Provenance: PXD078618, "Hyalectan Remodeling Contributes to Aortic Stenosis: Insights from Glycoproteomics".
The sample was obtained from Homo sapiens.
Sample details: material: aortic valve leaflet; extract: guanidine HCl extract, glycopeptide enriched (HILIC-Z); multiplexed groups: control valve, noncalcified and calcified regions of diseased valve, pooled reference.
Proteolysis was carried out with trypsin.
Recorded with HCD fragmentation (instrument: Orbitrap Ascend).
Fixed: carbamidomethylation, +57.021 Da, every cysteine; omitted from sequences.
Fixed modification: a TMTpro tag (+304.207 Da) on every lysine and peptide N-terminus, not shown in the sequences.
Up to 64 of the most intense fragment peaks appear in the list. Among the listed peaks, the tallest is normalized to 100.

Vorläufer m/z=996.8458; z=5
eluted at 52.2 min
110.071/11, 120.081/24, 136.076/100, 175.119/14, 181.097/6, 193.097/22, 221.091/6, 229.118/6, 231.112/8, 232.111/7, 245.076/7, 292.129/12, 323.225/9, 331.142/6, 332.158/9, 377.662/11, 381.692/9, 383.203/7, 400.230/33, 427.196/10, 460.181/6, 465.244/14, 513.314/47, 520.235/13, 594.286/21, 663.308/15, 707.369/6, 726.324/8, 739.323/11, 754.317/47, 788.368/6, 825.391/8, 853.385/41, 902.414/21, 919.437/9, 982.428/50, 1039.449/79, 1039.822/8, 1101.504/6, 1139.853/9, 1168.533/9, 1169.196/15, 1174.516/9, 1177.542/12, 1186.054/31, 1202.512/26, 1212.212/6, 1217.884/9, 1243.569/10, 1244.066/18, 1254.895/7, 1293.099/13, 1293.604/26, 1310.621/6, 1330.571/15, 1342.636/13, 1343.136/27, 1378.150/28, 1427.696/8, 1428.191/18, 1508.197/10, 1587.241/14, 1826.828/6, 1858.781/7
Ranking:
  CECVEGYQFSDEGTCVAVVDQRPINYCETGLHNCDIPQR | very high
Modified residues: only the fixed ones
Calculated monoisotopic mass: 4979.2002 Da
Matched intensity: 81%
Bonds covered: 22 of 38
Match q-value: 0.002
Protein: Nidogen-1 (NID1, P14543)
Residues: 736-774
Species: Homo sapiens
Precursor neutral mass: 4979.193 Da
Residues whose order the peaks leave open: S10-C15, Q21-E28, T29-L31, C34-D35, P37-Q38
Peaks accounted for: 110.071 is H immonium; 120.081 is F immonium; 136.076 is Y immonium; 175.119 is y1; 193.097 is GY-28 internal; 221.091 is GY internal; 229.118 is VE internal; 245.076 is DE internal; 292.129 is YQ internal; 331.142 is CVA internal; 383.203 is y3-17; 400.230 is y3; 465.244 is b1; 513.314 is y4; 520.235 is y8(2+); 594.286 is b2; 726.324 is a3; 754.317 is b3; 788.368 is y6; 825.391 is a4; 853.385 is b4; 902.414 is y7; 982.428 is b5; 1039.449 is b6; 1168.533 is y30(3+); 1174.516 is a7; 1177.542 is y19-17(2+); 1186.054 is y19(2+); 1202.512 is b7; 1243.569 is y20(2+); 1244.066 is y20(2+)+i; 1293.099 is y21(2+); 1293.604 is y11-17; 1310.621 is y11; 1330.571 is b8; 1342.636 is y22(2+); 1343.136 is y22(2+)+i; 1378.150 is y23(2+); 1427.696 is y24(2+); 1428.191 is y24(2+)+i; 1858.781 is y15-18